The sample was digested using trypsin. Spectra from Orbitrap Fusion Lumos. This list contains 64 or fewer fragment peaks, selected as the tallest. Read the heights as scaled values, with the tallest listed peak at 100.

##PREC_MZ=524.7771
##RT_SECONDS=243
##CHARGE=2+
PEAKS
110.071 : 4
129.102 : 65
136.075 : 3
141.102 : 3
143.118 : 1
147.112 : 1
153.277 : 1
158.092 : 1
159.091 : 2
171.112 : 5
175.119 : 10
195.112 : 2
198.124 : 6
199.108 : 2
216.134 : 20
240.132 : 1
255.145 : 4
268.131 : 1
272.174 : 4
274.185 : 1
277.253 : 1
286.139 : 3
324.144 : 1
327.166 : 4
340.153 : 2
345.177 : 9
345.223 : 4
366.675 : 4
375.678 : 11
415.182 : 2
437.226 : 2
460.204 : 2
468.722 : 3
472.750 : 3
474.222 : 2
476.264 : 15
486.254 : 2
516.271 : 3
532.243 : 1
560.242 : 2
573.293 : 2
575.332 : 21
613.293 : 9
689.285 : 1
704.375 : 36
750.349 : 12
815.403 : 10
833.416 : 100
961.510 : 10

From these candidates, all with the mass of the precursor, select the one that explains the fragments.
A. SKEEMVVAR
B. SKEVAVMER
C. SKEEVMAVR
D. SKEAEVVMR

(C)
Count of matched b and y ions: 9 for A, 6 for B, 12 for C and 6 for D.

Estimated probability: 0.99
Marked peaks:
mz,ion
175.12,y(1)
274.19,y(2)
345.22,y(3)
476.26,y(4)
575.33,y(5)
704.38,y(6)
833.42,y(7)
961.51,y(8)
216.13,b(2)
345.18,b(3)
474.22,b(4)
573.29,b(5)
158.09,y(1)-NH3
815.40,y(7)-H2O
472.75,y(8)-NH3^2
198.12,b(2)-H2O
199.11,b(2)-NH3
327.17,b(3)-H2O
143.12,internal-AV-CO
171.11,internal-AV
486.25,internal-KEEV